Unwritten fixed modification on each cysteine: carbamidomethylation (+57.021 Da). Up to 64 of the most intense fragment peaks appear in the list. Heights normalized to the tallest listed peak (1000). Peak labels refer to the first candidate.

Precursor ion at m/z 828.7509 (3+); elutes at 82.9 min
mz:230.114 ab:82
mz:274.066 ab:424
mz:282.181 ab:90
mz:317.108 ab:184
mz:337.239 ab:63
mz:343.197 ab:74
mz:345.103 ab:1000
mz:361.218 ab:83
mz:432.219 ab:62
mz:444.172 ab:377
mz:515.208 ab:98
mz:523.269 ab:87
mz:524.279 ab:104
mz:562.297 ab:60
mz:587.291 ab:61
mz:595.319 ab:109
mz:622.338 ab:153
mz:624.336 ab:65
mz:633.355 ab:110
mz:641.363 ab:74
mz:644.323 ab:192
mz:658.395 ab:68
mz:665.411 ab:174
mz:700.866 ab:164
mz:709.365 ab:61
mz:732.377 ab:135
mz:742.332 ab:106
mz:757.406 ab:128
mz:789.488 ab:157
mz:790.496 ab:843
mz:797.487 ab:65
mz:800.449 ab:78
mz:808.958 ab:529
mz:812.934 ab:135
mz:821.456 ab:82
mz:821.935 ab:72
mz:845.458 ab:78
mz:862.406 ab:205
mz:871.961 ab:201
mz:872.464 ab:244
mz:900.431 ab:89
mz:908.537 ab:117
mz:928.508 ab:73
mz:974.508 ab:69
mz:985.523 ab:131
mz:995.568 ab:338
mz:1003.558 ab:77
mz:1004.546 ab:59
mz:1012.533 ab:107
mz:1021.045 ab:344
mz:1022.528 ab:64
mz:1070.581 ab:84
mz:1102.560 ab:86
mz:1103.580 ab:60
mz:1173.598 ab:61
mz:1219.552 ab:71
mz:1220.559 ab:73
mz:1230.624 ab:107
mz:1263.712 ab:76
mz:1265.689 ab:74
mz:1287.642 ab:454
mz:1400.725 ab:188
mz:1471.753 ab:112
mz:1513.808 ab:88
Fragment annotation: 361.218 y3 +SVR, 524.279 y4 +Y, 595.319 y5 +A, 732.377 y6 +H, 845.458 y7 +L, 974.508 y8 +E, 1102.560 y9 +Q, 1173.598 y10 +A, 1230.624 y11 +G, 1287.642 y12 +G, 644.323 y12++, 1400.725 y13 +I, 700.866 y13++, 1513.808 y14 +L, 757.406 y14++, 871.961 y16++ +TQ, 928.508 y17++ +L, 985.523 y18++ +N, 1021.045 y19++ +A, 1070.581 y20++ +V, 274.066 b2 +(+43.01)-DD, 345.103 b3 +A, 444.172 b4 +V, 515.208 b5 +A, 742.332 b7 +NL, 1012.533 y19-NH3++, 317.108 a3, 230.114 int. TQ, 343.197 int. LTQ, 872.464 y16++ isotope
Possible sequences: {"(+43.01)-DDAVANLTQLIGGAQELHAYSVR": "99%"}
PTMs: carbamylation on the N-terminus | Molecular formula: C106H170N32O37 | Error: -3.9 ppm | Share of listed intensity explained: 55% | Protein match: AP-1 complex subunit gamma-like 2 (AP1G2, O75843) | Taxon: Homo sapiens | Order not shown by the fragments: D1-D2, T8-Q9, S21-R23

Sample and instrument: Sample: Homo sapiens. Sample conditions: strain: BT-474; material: cultured breast cancer cells; extract: full proteome, hydrophilic strong anion exchange fractionation; fraction: 14. For digestion, trypsin was used. The data were collected using HCD fragmentation.